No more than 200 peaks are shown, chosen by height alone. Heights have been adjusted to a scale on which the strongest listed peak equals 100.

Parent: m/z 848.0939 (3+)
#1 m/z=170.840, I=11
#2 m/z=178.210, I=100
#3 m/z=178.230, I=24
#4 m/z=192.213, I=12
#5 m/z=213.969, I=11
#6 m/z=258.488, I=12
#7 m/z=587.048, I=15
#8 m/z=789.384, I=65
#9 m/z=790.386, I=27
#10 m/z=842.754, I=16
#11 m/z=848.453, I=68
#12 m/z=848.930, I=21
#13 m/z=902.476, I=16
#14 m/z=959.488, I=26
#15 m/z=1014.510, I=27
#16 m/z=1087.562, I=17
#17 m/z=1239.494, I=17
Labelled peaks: 789.384 y9, 902.476 y10 +L, 959.488 y11 +G, 1087.562 y12 +Q, 790.386 y9 iso1
Possible identities:
- TSSQLVTMHDLK(gg)QGLGPSGTSGAR [about even]
Neutral mass: 2541.260 Da

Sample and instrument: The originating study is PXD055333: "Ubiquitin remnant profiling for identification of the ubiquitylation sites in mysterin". The sample was taken from Homo sapiens. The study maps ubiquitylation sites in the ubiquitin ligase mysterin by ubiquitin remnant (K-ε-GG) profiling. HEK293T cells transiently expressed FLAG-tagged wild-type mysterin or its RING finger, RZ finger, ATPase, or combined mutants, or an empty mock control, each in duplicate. The sample: strain: HEK293T; material: cells; genotype: mysterin RING finger mutant (H4014N) overexpression; extract: K-ε-GG ubiquitin remnant peptide enrichment. Cleaved with trypsin. The mass spectrometer used was Orbitrap Fusion Lumos, with HCD as the fragmentation method.